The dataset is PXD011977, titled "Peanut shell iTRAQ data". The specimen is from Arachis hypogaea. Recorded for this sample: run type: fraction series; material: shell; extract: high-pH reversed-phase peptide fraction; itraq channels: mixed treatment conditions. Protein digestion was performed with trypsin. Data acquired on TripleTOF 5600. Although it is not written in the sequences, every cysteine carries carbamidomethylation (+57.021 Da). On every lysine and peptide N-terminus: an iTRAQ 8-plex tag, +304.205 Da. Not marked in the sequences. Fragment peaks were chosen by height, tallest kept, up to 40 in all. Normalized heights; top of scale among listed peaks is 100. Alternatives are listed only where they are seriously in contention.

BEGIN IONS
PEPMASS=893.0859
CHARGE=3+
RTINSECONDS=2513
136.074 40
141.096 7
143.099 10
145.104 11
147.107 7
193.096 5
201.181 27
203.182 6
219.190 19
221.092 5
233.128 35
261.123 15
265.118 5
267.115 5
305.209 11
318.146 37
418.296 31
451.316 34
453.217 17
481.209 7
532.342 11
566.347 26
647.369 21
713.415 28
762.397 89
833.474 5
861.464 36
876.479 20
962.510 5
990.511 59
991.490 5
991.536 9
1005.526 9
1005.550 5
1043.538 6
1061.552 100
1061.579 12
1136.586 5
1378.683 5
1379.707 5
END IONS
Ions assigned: y1 +K 451.316, y2 +D 566.347, y3 +F 713.415, y4 +Y 876.479, y5 +E 1005.526, b1 +I 418.296, b2 +N 532.342, b3 +D 647.369, b4 +D 762.397, b5 +V 861.464, b6 +E 990.511, b7 +A 1061.552, b10 +PYG 1378.683, b7-18 1043.538, a5 833.474, a6 962.510, internal-YG-28 193.096, internal-YG 221.092, internal-PY-28 233.128, internal-PY 261.123, internal-PYG 318.146, internal-PYGY 481.209, Y immonium 136.074
Sequences that fit:
#1 INDDVEAPYGYMEYFDK (prob. 0.65)
#2 LNDDVEAPYGYMEYFDK (prob. 0.30)
Leucine and isoleucine cannot be told apart here.